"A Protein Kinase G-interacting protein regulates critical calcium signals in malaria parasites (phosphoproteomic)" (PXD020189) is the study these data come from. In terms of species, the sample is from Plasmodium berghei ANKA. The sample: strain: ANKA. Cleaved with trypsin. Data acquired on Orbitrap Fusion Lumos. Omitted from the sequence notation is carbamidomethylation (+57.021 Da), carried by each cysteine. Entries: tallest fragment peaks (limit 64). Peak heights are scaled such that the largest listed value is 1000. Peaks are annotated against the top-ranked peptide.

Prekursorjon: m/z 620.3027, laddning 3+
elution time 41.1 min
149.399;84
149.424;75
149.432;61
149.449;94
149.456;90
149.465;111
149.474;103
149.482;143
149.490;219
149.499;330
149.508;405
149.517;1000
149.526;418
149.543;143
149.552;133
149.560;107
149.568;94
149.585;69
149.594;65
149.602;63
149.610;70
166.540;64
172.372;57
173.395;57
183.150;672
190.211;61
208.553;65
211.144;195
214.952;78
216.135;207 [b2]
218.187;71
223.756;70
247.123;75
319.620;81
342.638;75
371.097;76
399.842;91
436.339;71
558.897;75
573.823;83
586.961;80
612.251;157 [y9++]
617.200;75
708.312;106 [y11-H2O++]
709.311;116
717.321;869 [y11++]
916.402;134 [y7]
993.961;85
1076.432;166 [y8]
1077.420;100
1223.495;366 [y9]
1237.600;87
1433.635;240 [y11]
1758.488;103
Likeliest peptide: SKPIPIFCCETQNHK [0.90]
Theoretical neutral mass: 1857.8866 Da
Precursor error: -0.2 ppm
Backbone bonds with an ion: 5 of 14
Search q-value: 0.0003
Source protein: glutamate synthase (NADH) (PBANKA_1009500, A0A509AMP0)
Residues: 1726-1740
Measured neutral mass: 1857.886 Da